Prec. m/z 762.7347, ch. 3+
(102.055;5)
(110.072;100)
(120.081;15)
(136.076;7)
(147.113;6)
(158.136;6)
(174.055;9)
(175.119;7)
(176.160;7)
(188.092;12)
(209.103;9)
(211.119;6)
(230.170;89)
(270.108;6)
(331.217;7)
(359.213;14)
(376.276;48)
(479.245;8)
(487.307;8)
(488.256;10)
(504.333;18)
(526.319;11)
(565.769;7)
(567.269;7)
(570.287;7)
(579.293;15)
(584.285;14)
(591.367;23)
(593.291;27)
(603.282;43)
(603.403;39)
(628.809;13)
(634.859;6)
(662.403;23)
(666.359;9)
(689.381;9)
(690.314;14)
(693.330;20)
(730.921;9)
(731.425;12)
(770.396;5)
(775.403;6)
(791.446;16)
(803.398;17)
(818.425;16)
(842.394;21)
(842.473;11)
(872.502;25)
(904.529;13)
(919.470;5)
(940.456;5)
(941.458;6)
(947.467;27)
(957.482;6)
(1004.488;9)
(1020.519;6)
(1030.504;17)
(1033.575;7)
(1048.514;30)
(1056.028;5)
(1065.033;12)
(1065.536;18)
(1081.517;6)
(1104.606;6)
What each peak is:
ion	m/z
imm. E	102.06
imm. H	110.07
cleaved tag	230.17
PGD internal	270.11
a1	331.22
b1	359.21
y1	376.28
y2-NH3	487.31
b2	488.26
y2	504.33
b7++	565.77
b3	603.28
y3	603.40
b4	690.31
a5	775.40
b5	803.40
b12++	842.39
y6	872.50
b6	940.46
b6 iso1	941.46
Likeliest peptide: [TMT6plex]-EEDSLHW[Trp->Kynurenin]QRPGDVQK[TMT6plex] - 0.90
Modifications: a TMT 6/10/11-plex tag on the N-terminus, oxidation to kynurenine on W7 and a TMT 6/10/11-plex tag on K15; Chemical formula: C93[13C]8H158N26[15N]2O32; Precursor mass error: +0.7 ppm; Intensity explained: 49%; Backbone bonds with an ion: 11 of 14; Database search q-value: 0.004; Protein match: Pregnancy zone protein (Pzp, Q61838); Protein's organism: Mus musculus; Observed mass: 2285.182 Da

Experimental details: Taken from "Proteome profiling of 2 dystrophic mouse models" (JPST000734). Origin (species): Mus musculus. Recorded for this sample: strain: C57BL/6 background; material: tibialis anterior muscle; health: mixed: healthy and Duchenne muscular dystrophy models; multiplexed genotypes: wild type, mdx, mdx52 (3 mice each); fraction: IEF fraction 58. Proteolytic enzyme: trypsin. Instrument: Q Exactive; fragmentation: HCD.